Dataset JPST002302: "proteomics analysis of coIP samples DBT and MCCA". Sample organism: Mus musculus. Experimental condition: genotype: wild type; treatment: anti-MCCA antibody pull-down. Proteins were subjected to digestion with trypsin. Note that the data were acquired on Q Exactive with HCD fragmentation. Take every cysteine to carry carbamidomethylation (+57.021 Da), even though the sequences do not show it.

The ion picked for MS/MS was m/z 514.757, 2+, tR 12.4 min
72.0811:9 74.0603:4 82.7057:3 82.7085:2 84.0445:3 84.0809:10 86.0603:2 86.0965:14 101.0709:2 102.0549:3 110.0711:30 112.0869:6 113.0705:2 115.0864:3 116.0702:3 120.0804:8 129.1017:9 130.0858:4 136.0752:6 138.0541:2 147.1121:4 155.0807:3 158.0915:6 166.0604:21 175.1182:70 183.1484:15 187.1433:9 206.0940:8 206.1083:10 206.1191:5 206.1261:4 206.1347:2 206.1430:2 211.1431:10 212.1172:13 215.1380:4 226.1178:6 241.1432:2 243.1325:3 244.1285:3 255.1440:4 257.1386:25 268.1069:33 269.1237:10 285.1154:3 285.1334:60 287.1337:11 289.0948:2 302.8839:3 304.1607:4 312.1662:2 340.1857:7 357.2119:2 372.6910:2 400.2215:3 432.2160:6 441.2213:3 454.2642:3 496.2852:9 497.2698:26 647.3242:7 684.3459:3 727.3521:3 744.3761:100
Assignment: FHPGNFGPR (98%)
PTMs: none
Chemical formula: C48H65N15O11
Calculated mass: 1027.4988 Da
Backbone bonds with an ion: 4 of 8
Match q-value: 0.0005
Protein match: Small ribosomal subunit protein mS25 (Mrps25, Q9D125)
Protein's organism: Mus musculus
Observed mass: 1027.499 Da
Residues the ladder does not order: G4-P8
Identified fragments:
ion	m/z
y1	175.1182
y6	647.3242
y7	744.3761
y7^2+	372.6910
y8^2+	441.2213
b2	285.1334
y1-NH3	158.0915
y2-NH3	255.1440
y3-NH3	312.1662
y7-NH3	727.3521
a2	257.1386
int(PG)	155.0807
int(PGN)	269.1237
immonium H	110.0711
immonium R-NH3	112.0869
immonium F	120.0804